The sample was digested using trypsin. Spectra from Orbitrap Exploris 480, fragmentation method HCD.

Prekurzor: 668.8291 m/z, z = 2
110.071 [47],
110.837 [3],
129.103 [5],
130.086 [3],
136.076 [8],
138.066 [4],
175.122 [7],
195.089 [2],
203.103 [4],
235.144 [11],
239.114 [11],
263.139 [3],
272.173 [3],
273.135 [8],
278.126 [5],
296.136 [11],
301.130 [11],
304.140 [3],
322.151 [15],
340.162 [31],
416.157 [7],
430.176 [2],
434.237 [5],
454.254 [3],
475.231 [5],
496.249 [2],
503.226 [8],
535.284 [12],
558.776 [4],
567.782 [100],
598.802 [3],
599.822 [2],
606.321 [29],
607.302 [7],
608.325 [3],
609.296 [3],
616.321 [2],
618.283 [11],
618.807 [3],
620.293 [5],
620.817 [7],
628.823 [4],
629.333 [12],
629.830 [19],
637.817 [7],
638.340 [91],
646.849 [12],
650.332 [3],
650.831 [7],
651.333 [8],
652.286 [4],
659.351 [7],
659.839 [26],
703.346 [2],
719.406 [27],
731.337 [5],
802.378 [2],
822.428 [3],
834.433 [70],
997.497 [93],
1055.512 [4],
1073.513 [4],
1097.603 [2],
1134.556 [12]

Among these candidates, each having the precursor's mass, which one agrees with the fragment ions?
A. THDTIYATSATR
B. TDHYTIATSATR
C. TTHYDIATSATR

C: TTHYDIATSATR.

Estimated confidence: 0.99
Annotation: 110.071 [imm. H], 136.076 [imm. Y], 175.122 [y1+], 203.103 [b2+], 239.114 [int TH], 273.135 [int HY-CO], 301.130 [int HY], 322.151 [b3-H2O+], 340.162 [b3+], 416.157 [int HYD], 434.237 [y4+], 475.231 [a4+], 503.226 [b4+], 535.284 [y5+], 558.776 [y10-H2O++], 567.782 [y10++], 606.321 [y6+], 609.296 [y11-H2O++], 703.346 [a6+], 719.406 [y7+], 731.337 [b6+], 802.378 [b7+], 834.433 [y8+], 997.497 [y9+], 1134.556 [y10+]